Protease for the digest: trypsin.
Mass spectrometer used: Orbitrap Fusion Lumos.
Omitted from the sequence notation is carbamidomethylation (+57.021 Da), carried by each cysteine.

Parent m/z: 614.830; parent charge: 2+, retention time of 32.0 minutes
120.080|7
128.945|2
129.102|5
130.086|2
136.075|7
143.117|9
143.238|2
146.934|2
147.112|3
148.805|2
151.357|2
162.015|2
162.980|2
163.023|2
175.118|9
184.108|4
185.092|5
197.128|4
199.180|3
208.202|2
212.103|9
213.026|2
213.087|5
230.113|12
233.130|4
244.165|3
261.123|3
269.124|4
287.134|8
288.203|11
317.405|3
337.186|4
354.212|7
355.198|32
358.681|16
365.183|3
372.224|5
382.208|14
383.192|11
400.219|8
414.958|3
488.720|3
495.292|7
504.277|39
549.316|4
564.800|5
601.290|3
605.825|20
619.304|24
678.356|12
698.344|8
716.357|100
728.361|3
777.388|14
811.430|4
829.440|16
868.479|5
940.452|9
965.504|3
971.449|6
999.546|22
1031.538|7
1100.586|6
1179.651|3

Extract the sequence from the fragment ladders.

The precursor ion at m/z 614.830 carries charge 2+, so its neutral mass is 1227.645 Da.

The y-ion series, read from the C-terminus, with a start of 19.018 (water plus a proton):
y1 175.118: +156.100 = R
y2 288.203: +113.085 = L/I
y4 504.277: +216.074 = tentatively D + T, or E + S, order unknown
y5 619.304: +115.027 = perhaps D
y6 716.357: +97.053 = P
y7 829.440: +113.083 = L/I
y9 999.546: +170.106 = tentatively A + V, or G + L/I, order unknown
y10 1100.586: +101.040 = T
Gap between the last y ion and the whole peptide (MH+): 128.07 = Q

In the b series, reading runs from the N-terminus and begins at a proton (1.007):
b2 230.113: +229.106 = tentatively Q + T, order unknown
b3 287.134: +57.021 = G
b4 400.219: +113.085 = L/I

Result: QTGLLP[115.027 Da][216.074 Da]LR, incomplete where a mass is shown. L = Leu or Ile.

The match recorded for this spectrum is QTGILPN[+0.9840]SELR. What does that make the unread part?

Gap 115.027 -> N[+0.9840] (115.027)
Gap 216.074 -> SE (216.075)
Calculated mass 1227.646 Da; observed 1227.645 Da.

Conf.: confident
Annotated peaks:
716.357	y6
504.277	y4
619.304	y5
999.546	y9
605.825	p-H2O^2
829.440	y7
358.681	y6^2
382.208	b4-H2O
230.113	b2
383.192	b4-NH3
288.203	y2
212.103	b2-H2O
175.118	y1
698.344	y6-H2O
400.219	b4
287.134	b3
495.292	b5-H2O
1100.586	y10
372.224	a4
213.087	b2-NH3
269.124	b3-H2O
811.430	y7-H2O
601.290	y5-H2O